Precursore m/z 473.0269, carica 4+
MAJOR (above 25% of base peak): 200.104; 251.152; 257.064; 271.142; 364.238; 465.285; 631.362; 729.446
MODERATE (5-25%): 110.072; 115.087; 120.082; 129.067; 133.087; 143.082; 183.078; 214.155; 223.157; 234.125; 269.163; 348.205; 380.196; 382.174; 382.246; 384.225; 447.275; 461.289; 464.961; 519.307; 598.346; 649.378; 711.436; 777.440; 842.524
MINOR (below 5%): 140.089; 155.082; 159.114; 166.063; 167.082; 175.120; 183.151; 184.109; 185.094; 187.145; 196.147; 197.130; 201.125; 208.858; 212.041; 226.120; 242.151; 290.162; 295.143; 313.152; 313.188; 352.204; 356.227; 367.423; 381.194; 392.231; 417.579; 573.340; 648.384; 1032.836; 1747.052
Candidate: LHLTPSQAAQLPLHLHL
Est. probability: 99%
Alternative assignments: -
Modifications: none
Elemental formula: C87H141N25O22
Mass error: +5.4 ppm
Intensity explained: 73%
Backbone bonds with an ion: 10 of 16
Protein: Mitochondrial mRNA pseudouridine synthase RPUSD3 (RPUSD3, Q6P087)
Protein positions: 298-314
Protein's organism: Homo sapiens
Neutral mass: 1888.078 Da
Stretches of unproven order: L1-H2, P5-S6, A8-Q10, P12-L13, H16-L17
Fragment ions: y2 = 269.163, y3 = 382.246, y4 = 519.307, y6 = 729.446, y7 = 842.524, b2 = 251.152, b3 = 364.238, b4 = 465.285, b6 = 649.378, b7 = 777.440, b4-H2O = 447.275, b6-H2O = 631.362, a2 = 223.157, internal-AA-CO = 115.087, internal-AA = 143.082, internal-PS-H2O = 167.082, internal-PS = 185.094, internal-QA = 200.104, internal-QL-CO = 214.155, internal-QL = 242.151, internal-QAA = 271.142, internal-PSQ-H2O = 295.143, internal-PSQ = 313.152, internal-AQL = 313.188, internal-PLH = 348.205, internal-AAQL = 384.225, internal-LPLH = 461.289, internal-PLHLH = 598.346, immonium H = 110.072

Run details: The sample was obtained from Homo sapiens. Fragmentation used: HCD.